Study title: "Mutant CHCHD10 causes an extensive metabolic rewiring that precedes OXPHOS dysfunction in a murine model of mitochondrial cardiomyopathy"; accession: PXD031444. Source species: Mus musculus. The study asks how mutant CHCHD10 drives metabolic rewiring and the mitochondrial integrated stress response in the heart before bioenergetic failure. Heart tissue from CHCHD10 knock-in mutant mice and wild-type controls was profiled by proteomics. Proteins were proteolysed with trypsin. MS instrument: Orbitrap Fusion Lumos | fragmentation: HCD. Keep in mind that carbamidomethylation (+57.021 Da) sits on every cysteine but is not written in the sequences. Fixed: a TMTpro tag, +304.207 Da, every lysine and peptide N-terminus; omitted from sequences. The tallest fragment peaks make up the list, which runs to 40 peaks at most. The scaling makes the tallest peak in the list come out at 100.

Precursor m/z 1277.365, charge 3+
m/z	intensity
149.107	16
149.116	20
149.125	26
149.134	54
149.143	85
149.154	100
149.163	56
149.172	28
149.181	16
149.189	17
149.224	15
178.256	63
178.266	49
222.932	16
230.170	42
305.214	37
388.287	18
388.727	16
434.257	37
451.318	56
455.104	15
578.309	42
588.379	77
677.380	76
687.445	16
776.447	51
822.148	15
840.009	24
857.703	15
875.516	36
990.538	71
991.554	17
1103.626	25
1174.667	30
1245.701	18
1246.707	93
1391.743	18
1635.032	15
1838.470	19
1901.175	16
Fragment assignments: {"intact tag": 305.214, "b1": 434.257, "y1": 451.318, "b3": 578.309, "y2": 588.379, "b4": 677.380, "y3": 687.445, "b5": 776.447, "y9^2+": 840.009, "b6": 875.516, "b7": 990.538, "b8": 1103.626, "b9": 1174.667, "b10": 1245.701, "y8": 1246.707}
Suggested sequence: EGSVVVDLAAEAGGNFETTKPGELYVHK (confidence 0.99)
PTMs: only the fixed ones | Elemental formula: C153[13C]21H276N36[15N]6O53 | Monoisotopic mass: 3829.0720 Da | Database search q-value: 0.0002 | Source protein: NAD(P) transhydrogenase, mitochondrial (Nnt, Q61941) | Residues: 339-366 | Neutral mass: 3829.073 Da | Order not fixed by the main ion series: G2-S3, E11-T19, P21-Y25